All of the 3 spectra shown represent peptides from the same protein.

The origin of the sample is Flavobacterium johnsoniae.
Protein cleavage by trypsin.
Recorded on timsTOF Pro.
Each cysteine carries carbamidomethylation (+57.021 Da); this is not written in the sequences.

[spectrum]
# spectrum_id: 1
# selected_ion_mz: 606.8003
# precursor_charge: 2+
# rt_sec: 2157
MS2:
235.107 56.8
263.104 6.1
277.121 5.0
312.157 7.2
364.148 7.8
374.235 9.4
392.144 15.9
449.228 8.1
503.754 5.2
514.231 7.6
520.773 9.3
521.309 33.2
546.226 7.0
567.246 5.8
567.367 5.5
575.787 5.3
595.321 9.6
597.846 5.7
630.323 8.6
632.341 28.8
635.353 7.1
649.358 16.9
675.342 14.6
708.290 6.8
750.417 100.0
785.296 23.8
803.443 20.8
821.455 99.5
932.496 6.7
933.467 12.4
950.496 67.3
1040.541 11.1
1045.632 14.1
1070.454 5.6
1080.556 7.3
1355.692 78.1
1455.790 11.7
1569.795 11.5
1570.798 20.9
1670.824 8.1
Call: DFEATQFNLK
ID confidence: secure
Annotation: 374.235 y3 | 521.309 y4 | 649.358 y5 | 750.417 y6 | 821.455 y7 | 950.496 y8 | 263.104 b2 | 392.144 b3 | 632.341 y5-NH3 | 803.443 y7-H2O | 932.496 y8-H2O | 933.467 y8-NH3 | 1080.556 y9-NH3 | 546.226 b5-H2O | 235.107 a2 | 364.148 a3 | 277.121 FE internal

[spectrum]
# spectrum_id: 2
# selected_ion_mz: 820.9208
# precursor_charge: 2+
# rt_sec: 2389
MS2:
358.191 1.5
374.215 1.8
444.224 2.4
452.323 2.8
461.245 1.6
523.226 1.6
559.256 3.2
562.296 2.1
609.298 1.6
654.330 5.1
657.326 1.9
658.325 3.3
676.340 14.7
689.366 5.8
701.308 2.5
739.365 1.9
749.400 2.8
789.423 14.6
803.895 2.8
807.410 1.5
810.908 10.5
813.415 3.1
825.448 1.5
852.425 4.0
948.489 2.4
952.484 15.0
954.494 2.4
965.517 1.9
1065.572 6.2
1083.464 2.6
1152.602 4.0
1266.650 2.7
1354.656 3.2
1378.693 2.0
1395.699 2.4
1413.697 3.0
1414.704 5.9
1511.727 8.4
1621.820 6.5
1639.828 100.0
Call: INFNSLYINTSAQR
ID confidence: secure
Annotation: 374.215 y3 | 461.245 y4 | 562.296 y5 | 676.340 y6 | 789.423 y7 | 952.484 y8 | 1065.572 y9 | 1152.602 y10 | 1266.650 y11 | 1413.697 y12 | 689.366 b6 | 852.425 b7 | 965.517 b8 | 444.224 y4-NH3 | 658.325 y6-H2O | 1395.699 y12-H2O | 559.256 b5-NH3 | 948.489 b8-NH3

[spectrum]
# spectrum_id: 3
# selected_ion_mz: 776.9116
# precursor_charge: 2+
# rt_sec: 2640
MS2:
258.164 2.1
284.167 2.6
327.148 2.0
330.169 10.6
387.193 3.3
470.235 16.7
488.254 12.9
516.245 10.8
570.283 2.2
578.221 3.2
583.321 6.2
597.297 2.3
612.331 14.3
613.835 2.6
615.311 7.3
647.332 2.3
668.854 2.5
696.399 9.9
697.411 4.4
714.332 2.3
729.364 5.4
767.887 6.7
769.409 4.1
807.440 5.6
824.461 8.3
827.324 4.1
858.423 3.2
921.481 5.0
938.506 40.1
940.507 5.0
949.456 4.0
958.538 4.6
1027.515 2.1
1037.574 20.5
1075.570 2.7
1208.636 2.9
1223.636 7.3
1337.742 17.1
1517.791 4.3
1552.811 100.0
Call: TDLWVNQLLGEHK
ID confidence: secure
Annotation: 284.167 y2 | 470.235 y4 | 583.321 y5 | 696.399 y6 | 824.461 y7 | 938.506 y8 | 1037.574 y9 | 1223.636 y10 | 612.331 y10++ | 330.169 b3 | 516.245 b4 | 615.311 b5 | 729.364 b6 | 807.440 y7-NH3 | 921.481 y8-NH3 | 597.297 b5-H2O | 488.254 a4 | 1552.811 p

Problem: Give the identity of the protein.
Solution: TonB-dependent receptor (Fjoh_0545, A5FMJ2).

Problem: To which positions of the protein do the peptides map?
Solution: INFNSLYINTSAQR (381-394), TDLWVNQLLGEHK (421-433), DFEATQFNLK (524-533).

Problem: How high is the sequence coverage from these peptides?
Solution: 4% coverage, from 37 of 922 residues.